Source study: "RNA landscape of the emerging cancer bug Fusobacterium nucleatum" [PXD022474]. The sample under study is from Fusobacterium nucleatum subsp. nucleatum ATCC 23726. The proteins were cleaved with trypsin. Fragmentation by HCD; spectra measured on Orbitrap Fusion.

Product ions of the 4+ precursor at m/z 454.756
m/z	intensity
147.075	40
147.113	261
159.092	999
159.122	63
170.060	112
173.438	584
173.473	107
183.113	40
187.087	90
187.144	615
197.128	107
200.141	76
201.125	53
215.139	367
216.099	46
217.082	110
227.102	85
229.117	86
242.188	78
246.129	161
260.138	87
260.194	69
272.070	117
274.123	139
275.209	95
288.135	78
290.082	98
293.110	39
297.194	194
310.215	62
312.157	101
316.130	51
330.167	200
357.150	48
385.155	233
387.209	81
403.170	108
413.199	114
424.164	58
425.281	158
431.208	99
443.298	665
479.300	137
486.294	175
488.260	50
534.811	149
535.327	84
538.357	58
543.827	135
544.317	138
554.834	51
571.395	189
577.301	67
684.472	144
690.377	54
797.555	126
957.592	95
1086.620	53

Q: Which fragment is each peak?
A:
  147.113 y1 +K
  275.209 y2 +K
  443.298 y4 +PA
  571.395 y5 +K
  684.472 y6 +L
  797.555 y7 +L
  957.592 y8 +C[+57.0215]
  479.300 y8 2+
  1086.620 y9 +E
  543.827 y9 2+
  215.139 b2 +IT
  534.811 y9-H2O 2+
  197.128 b2-H2O
  310.215 b3-H2O
  187.144 a2
  200.141 int AK
  201.125 int LD-CO
  217.082 int DT
  229.117 int LD
  242.188 int LK
  246.129 int C[+57.0215]L-CO
  260.138 int TW-CO
  272.070 int EC[+57.0215]-H2O
  274.123 int C[+57.0215]L
  288.135 int TW
  290.082 int EC[+57.0215]
  297.194 int KPA
  312.157 int TLD-H2O
  316.130 int WE
  330.167 int TLD
  387.209 int C[+57.0215]LL
  159.092 imm(W)

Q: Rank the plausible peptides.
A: ITLDTWEC[+57.0215]LLKPAKK
Chance of being right: 99%

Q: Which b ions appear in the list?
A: b2.

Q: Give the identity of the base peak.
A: The ion observed at m/z 159.092 is imm(W). It represents the immonium ion of tryptophan.

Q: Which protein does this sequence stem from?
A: S-adenosylmethionine:tRNA ribosyltransferase-isomerase (queA, Q8R620), residues 96 to 110.

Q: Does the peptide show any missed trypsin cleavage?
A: Total missed: 1 (after K14).